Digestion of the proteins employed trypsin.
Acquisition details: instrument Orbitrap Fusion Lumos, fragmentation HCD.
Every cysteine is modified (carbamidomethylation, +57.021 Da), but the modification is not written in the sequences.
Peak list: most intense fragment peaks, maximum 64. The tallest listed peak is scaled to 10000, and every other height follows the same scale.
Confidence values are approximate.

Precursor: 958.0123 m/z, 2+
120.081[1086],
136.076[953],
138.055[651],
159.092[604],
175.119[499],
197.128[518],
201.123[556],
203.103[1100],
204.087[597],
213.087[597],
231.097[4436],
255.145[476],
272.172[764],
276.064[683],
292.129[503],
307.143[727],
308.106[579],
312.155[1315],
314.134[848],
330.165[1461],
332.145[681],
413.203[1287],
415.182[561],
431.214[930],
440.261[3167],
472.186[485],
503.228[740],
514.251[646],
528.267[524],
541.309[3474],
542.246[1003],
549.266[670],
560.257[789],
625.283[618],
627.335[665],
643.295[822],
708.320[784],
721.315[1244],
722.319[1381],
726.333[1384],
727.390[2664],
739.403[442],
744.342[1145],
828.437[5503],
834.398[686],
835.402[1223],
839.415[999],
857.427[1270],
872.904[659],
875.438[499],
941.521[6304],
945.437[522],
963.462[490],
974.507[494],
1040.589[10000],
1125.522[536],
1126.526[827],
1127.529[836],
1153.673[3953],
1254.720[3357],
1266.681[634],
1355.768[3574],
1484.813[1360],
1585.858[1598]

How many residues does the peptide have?
Peptide length = 17 residues.

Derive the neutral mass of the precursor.
1914.010 Da, from (m/z − 1.00728) × 2.

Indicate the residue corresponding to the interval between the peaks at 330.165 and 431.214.
The interval measures 101.049 and matches threonine (T), residue mass 101.048.

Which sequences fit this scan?
  TEVTETTIVITWTPAPR (secure, 99%)

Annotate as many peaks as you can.
y1 175.119; y2 272.172; y4 440.261; y5 541.309; y6 727.390; y7 828.437; y8 941.521; y9 1040.589; y10 1153.673; y11 1254.720; y12 1355.768; y13 1484.813; y14 1585.858; b2 231.097; b3 330.165; b4 431.214; b5 560.257; b8 875.438; b9 974.507; y2-NH3 255.145; b2-H2O 213.087; b3-H2O 312.155; b4-H2O 413.203; b5-H2O 542.246; b6-H2O 643.295; b7-H2O 744.342; b8-H2O 857.427; a2 203.103; internal-VT 201.123; internal-TET-H2O 314.134; internal-TET 332.145; imm W 159.092